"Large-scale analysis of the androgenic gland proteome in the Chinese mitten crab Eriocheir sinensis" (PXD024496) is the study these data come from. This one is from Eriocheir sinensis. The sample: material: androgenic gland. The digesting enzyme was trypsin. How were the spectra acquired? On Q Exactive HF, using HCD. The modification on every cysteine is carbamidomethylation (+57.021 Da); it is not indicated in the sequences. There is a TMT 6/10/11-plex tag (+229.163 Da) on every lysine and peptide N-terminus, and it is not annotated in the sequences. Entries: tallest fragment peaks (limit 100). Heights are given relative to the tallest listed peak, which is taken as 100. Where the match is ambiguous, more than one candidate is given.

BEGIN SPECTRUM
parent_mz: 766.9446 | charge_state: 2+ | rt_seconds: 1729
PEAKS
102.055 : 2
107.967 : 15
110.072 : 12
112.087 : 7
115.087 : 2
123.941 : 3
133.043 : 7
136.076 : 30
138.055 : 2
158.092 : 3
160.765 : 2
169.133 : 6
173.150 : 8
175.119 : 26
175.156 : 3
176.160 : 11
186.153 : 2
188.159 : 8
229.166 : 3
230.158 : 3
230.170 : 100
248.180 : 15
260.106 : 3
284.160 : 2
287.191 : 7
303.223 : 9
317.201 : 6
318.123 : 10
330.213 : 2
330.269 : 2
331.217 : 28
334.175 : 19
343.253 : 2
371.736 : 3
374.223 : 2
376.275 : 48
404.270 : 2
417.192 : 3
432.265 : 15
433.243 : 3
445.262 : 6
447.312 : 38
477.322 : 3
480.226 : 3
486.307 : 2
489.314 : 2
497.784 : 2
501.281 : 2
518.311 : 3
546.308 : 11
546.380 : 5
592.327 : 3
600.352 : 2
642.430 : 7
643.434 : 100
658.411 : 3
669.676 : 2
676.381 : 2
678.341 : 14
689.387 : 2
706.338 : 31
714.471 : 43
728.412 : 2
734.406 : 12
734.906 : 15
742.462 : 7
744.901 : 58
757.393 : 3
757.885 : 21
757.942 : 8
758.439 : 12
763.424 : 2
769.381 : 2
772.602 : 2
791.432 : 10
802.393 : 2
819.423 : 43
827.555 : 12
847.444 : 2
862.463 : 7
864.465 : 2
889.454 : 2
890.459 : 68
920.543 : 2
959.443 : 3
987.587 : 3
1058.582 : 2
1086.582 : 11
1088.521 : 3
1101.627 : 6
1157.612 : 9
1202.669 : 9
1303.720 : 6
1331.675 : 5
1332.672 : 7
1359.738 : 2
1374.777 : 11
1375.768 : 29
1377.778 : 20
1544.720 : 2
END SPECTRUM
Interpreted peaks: y1 +K = 376.275 | y2 +A = 447.312 | y3 +V = 546.380 | y4 +P = 643.434 | y5 +A = 714.471 | y6 +L = 827.555 | y7 +C = 987.587 | y8 +N = 1101.627 | y9 +T = 1202.669 | b1 +T = 331.217 | b2 +T = 432.265 | b3 +N = 546.308 | b4 +C = 706.338 | b5 +L = 819.423 | b6 +A = 890.459 | b8 +PV = 1086.582 | b9 +A = 1157.612 | b5-NH3 = 802.393 | a1 = 303.223 | a2 = 404.270 | a3 = 518.311 | a4 = 678.341 | a5 = 791.432 | a6 = 862.463 | a8 = 1058.582 | precursor-H2O++ = 757.942 | precursor-NH3++ = 758.439 | immonium C(cam) = 133.043 | intact tag = 230.170
Possible peptides: {"TTNCLAPVAK": "99%"}
Modifications: only the fixed ones; Calculated mass: 1531.8798 Da; Matched intensity: 57%; Bonds covered: 9 of 9; Observed mass: 1531.875 Da; Peptide ends: one end was not made by the enzyme